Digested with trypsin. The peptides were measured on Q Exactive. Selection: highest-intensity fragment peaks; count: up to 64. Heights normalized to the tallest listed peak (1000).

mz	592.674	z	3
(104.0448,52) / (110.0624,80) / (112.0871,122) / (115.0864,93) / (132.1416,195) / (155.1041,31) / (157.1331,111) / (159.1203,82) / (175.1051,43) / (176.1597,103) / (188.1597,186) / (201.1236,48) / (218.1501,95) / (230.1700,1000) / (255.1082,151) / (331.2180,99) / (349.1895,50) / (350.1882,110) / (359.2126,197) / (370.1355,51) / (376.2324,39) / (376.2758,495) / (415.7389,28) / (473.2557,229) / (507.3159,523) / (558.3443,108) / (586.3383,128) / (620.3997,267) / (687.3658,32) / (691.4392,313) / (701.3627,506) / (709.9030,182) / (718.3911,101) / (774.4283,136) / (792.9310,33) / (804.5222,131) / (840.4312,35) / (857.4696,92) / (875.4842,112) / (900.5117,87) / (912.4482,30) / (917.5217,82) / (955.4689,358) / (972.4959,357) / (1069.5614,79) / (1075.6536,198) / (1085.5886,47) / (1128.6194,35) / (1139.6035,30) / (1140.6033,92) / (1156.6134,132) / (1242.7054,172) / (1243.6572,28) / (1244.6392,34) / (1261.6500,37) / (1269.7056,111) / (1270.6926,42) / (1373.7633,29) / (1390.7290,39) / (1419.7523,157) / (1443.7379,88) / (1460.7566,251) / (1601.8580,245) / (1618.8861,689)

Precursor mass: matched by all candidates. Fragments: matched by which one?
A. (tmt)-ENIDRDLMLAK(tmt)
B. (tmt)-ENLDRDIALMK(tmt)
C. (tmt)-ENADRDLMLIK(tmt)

(tmt)-ENLDRDIALMK(tmt) (B). Looking at matched b and y ions, we get 11 for A, 15 for B and 3 for C.

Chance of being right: 0.99
Peak identities: 230.1700 -> cleaved tag | 507.3159 -> y2 | 701.3627 -> b4 | 376.2758 -> y1 | 955.4689 -> b6-NH3 | 972.4959 -> b6 | 691.4392 -> y4 | 620.3997 -> y3 | 473.2557 -> b2 | 1075.6536 -> y7 | 359.2126 -> b1 | 1156.6134 -> b8 | 804.5222 -> y5 | 586.3383 -> b3 | 112.0871 -> Imm-R-NH3 | 1269.7056 -> b9 | 558.3443 -> a3 | 331.2180 -> a1 | 857.4696 -> b5 | 1085.5886 -> b7 | 840.4312 -> b5-NH3 | 1128.6194 -> a8 | 1139.6035 -> b8-NH3